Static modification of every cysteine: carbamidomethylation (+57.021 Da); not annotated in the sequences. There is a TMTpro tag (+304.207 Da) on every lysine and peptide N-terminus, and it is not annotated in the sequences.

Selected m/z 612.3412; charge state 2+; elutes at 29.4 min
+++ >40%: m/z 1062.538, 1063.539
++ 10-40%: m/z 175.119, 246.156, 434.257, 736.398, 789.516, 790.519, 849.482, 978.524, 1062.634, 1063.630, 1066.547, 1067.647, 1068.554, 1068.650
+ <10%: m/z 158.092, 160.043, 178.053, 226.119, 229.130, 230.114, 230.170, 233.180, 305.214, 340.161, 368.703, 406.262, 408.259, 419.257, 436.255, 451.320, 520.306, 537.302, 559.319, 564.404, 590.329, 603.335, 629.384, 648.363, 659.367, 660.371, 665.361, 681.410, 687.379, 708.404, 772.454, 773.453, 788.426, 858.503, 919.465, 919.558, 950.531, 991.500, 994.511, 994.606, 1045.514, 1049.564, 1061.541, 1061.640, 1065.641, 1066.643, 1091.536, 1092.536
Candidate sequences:
* MTQALEAR (0.99)
Molecular formula: C45[13C]7H91N13[15N]2O16S
Monoisotopic mass: 1222.6664 Da
Matched intensity: 27%
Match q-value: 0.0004
Protein's organism: Mus musculus
Precursor neutral mass: 1222.668 Da
Specificity: one end was not made by the enzyme
Order not fixed by the main ion series: none
Fragment assignments:
175.119	y1
246.156	y2
559.319	y5
687.379	y6
788.426	y7
436.255	b1
537.302	b2
665.361	b3
736.398	b4
849.482	b5
978.524	b6
1049.564	b7
158.092	y1-NH3
229.130	y2-NH3
408.259	a1
708.404	a4
950.531	a6
603.335	precursor-H2O++
305.214	whole tag

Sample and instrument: The sample originates from Mus musculus. Experimental condition: extract: streptavidin-enriched biotinylated proteins; fraction: fraction 5. Proteolytic enzyme: trypsin. Dissociation method: HCD.